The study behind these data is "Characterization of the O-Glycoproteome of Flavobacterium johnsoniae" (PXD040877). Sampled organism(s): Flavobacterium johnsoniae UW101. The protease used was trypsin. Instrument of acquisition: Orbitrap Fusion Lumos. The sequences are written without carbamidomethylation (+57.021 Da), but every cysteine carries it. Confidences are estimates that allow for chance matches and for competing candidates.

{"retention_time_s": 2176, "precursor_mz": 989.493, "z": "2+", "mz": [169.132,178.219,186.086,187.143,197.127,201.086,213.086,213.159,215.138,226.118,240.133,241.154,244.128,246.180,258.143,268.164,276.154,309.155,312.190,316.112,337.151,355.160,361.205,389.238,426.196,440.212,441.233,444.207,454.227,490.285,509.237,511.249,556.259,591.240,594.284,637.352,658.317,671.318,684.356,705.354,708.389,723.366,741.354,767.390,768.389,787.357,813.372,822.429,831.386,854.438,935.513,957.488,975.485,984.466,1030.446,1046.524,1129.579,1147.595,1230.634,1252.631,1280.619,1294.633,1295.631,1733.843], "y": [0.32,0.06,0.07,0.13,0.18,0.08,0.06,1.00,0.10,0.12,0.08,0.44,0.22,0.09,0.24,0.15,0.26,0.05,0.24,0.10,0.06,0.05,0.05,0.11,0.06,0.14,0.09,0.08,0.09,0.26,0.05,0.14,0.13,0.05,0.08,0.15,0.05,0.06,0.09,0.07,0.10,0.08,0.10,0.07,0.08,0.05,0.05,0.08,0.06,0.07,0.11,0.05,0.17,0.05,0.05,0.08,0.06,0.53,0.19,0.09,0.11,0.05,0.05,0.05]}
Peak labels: int(NA) at 186.09 | int(TI-CO) at 187.14 | int(TI-H2O) at 197.13 | int(AE) at 201.09 | int(PD) at 213.09 | a2 at 213.16 | int(TI) at 215.14 | b2 at 241.15 | int(DK) at 244.13 | y2-H2O at 258.14 | y2 at 276.15 | b3 at 312.19 | int(AED) at 316.11 | y3 at 389.24 | int(PDLN) at 440.21 | b4 at 441.23 | int(AEDK) at 444.21 | y4 at 490.29 | int(PDLNA) at 511.25 | b5 at 556.26 | y5 at 637.35 | int(PDLNAF) at 658.32 | b12++ at 671.32 | b6 at 684.36 | y6 at 708.39 | b7-CH4SO at 767.39 | b7-H2O at 813.37 | y7 at 822.43 | b7 at 831.39 | y8 at 935.51 | precursor-CH4SO++ at 957.49 | y10-H2O at 1129.58 | y10 at 1147.60 | y11-CH4SO at 1230.63 | y11 at 1294.63 | y11 isotope at 1295.63
Peptide candidates:
* [Delta:H(2)C(2)]-TIAEDKM[Oxidation]PDLNAFTIEK: high
Modified residues: an acetaldehyde adduct on the N-terminus and oxidation on M7
Theoretical neutral mass: 1976.9765 Da
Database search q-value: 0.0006
From protein: Large ribosomal subunit protein uL11 (rplK, A5FIK2)
Location: 107-123
Stretches of unproven order: T1-I2, P8-D9, E16-K17